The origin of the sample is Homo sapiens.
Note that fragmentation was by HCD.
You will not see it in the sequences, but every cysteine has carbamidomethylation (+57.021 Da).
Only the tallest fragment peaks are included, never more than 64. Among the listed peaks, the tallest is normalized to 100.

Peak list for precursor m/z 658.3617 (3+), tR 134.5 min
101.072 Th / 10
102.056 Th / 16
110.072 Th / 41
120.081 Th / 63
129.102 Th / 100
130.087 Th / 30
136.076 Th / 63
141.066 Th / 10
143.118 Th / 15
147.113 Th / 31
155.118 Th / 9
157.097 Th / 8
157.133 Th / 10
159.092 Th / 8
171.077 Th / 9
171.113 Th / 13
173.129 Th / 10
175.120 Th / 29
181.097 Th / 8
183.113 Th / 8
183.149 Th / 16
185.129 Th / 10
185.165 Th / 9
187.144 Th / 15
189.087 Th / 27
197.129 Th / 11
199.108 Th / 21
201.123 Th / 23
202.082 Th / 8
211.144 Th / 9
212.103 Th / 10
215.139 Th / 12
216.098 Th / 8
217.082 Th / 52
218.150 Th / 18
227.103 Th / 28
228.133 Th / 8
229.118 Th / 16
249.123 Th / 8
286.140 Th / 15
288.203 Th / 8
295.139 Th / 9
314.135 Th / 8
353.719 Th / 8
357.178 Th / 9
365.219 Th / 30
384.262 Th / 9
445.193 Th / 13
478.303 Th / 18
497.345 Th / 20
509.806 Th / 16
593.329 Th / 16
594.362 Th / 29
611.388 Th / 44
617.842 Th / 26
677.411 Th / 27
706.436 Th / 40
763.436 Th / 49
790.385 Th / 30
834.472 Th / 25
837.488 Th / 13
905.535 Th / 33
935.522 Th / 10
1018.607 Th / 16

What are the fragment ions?
102.056 imm(E); 120.081 imm(F); 129.102 y1-H2O; 130.087 y1-NH3; 147.113 y1; 183.113 y3(2+); 201.123 y2-NH3; 218.150 y2; 286.140 internal GLD; 314.135 internal PES; 357.178 internal AGLD; 365.219 y3; 384.262 b4; 478.303 y4; 497.345 b5; 593.329 y5; 594.362 b6-NH3; 611.388 b6; 763.436 y7; 834.472 y8; 837.488 b8; 935.522 y9

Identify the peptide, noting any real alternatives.
KLAALNPESNTAGLDIFAK [very high, 99%]